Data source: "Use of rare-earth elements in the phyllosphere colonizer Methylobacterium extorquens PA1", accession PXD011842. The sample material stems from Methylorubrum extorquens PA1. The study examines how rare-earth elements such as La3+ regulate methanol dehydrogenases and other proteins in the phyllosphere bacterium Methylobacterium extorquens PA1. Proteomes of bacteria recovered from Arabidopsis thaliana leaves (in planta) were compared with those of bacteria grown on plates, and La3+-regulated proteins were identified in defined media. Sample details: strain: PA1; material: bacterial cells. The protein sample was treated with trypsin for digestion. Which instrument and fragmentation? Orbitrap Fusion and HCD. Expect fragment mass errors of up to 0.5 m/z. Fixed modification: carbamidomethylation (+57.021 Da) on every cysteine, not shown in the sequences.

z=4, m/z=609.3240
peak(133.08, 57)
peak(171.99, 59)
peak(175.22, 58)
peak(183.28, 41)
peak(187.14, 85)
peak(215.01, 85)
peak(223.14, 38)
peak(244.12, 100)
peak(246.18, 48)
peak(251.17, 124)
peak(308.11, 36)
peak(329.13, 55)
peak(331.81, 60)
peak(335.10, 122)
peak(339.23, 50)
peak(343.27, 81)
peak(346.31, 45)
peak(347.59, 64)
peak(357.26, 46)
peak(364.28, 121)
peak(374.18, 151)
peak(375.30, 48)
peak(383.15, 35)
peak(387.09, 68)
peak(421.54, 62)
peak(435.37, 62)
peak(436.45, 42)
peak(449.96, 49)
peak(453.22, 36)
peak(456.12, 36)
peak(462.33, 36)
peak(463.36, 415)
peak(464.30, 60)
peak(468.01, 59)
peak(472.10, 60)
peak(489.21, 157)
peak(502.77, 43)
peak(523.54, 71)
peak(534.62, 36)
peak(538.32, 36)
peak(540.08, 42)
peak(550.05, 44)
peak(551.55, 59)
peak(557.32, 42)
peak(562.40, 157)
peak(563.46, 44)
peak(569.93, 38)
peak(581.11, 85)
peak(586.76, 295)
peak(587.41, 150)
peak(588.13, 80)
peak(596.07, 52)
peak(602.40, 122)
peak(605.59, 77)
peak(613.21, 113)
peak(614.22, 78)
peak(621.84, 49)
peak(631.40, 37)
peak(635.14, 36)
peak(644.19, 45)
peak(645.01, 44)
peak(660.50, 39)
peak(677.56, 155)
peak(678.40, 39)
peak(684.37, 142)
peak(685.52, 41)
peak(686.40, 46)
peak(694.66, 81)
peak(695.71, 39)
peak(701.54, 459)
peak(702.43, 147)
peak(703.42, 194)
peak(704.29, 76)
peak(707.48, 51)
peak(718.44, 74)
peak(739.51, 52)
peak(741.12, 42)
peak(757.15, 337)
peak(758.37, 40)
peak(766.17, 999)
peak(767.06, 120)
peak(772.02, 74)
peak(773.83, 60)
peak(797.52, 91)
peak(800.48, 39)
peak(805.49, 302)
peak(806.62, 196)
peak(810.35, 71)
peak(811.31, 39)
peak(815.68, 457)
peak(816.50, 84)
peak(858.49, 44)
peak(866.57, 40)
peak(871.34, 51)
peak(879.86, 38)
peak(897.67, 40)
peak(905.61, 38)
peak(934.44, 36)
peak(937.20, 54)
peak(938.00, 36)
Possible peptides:
1. HLLVVDQVENDAREITLDQAR	0.99
Modified residues: none | Formula: C103H172N32O36 | Theoretical neutral mass: 2433.2612 Da | Share of listed intensity explained: 54% | Cleavages seen: 15 of 20 | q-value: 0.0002 | Species: Methylorubrum extorquens | Observed mass: 2433.267 Da | Order not fixed by the main ion series: H1-L2, N10-E14
Marked peaks: 175.22 y1 +R | 246.18 y2 +A | 374.18 y3 +Q | 489.21 y4 +D | 602.40 y5 +L | 703.42 y6 +T | 816.50 y7 +I | 701.54 y12²⁺ | 766.17 y13²⁺ +E | 815.68 y14²⁺ +V | 251.17 b2 +HL | 364.28 b3 +L | 463.36 b4 +V | 562.40 b5 +V | 677.56 b6 +D | 805.49 b7 +Q | 357.26 y3-NH3 | 686.40 y6-NH3 | 757.15 y13-H2O²⁺ | 586.76 y10²⁺ or y15³⁺ | 375.30 y3+i | 464.30 b4+i | 563.46 b5+i | 678.40 b6+i | 704.29 y6+i | 806.62 b7+i